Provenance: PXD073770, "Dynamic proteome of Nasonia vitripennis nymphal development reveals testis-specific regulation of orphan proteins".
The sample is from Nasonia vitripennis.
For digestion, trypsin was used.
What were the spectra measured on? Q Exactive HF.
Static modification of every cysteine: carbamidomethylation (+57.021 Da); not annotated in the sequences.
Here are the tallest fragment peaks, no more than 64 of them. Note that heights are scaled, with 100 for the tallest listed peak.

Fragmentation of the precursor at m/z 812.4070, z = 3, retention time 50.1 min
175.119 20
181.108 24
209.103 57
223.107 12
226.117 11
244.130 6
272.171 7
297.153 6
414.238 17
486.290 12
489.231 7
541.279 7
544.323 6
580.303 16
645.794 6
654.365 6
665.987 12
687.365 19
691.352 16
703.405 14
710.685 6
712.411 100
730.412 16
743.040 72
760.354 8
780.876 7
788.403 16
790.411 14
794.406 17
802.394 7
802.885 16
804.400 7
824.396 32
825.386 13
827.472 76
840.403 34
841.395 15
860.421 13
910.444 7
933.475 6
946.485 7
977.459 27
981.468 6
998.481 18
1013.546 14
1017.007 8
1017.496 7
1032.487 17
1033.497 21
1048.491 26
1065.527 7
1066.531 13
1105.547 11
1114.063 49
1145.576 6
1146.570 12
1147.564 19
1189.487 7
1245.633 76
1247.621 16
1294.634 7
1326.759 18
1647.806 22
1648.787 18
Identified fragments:
m/z 175.119: y1 +R
m/z 272.171: y2 +P
m/z 840.403: y7
m/z 977.459: y8 +H
m/z 489.231: y8^2
m/z 1048.491: y9 +A
m/z 1147.564: y10 +V
m/z 1294.634: y11 +F
m/z 1647.806: y14 +PQQ
m/z 824.396: y14^2
m/z 910.444: y16^2 +TA
m/z 1017.007: y19^2 +AAA
m/z 1065.527: y20^2 +P
m/z 710.685: y20^3
m/z 1114.063: y21^2 +P
m/z 743.040: y21^3
m/z 209.103: b2 +HA
m/z 788.403: b9
m/z 1105.547: y21-NH3^2
m/z 181.108: a2
m/z 226.117: int(AAT-H2O)
m/z 244.130: int(AAT)
m/z 297.153: int(APQ)
Peptide candidates:
  HAPPAAATAPQQFVAHGYSNFPR | confident
Modified residues: none
Formula: C111H159N33O30
Calculated monoisotopic mass: 2434.1931 Da
Share of listed intensity explained: 40%
Backbone bonds with an ion: 12 of 22
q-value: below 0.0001
Precursor neutral mass: 2434.199 Da
Residues whose order the peaks leave open: H1-A2, T8-A9, P10-Q12, G17-F21